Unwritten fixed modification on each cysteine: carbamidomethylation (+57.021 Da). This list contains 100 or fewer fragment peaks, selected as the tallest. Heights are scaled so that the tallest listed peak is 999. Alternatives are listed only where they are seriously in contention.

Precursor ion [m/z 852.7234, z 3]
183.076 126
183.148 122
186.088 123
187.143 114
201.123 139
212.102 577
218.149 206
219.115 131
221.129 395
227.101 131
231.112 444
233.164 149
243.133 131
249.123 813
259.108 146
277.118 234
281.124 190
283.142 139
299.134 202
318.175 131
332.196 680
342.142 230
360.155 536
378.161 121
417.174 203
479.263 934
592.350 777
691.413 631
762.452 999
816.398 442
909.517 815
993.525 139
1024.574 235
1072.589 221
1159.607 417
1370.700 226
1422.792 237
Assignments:
186.088 → int NA
201.123 → y2-17
212.102 → int NP
218.149 → y2
249.123 → a2
259.108 → b2-18
277.118 → b2
281.124 → int PNS-18
299.134 → int PNS
332.196 → y3
360.155 → b3-18
378.161 → b3
479.263 → y4
592.350 → y5
691.413 → y6
762.452 → y7
909.517 → y8
1072.589 → y9
1159.607 → y10
1370.700 → y12
Top hit: EFTFTNCDGNPNSYFAVLFNAK (very strong)
Modified residues: only the fixed ones
Precursor mass error: +2.2 ppm
Matched intensity: 72%
Cleavages seen: 12 of 21
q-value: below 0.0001
Protein's organism: Dreissena polymorpha
Neutral mass: 2555.148 Da
Order taken from the database: E1-F2, F4-N10, P11-N12, A21-K22

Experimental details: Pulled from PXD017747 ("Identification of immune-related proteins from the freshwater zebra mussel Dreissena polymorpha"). The sample under study is from Dreissena polymorpha. The proteins had been digested by trypsin. The spectra were recorded on Q Exactive HF.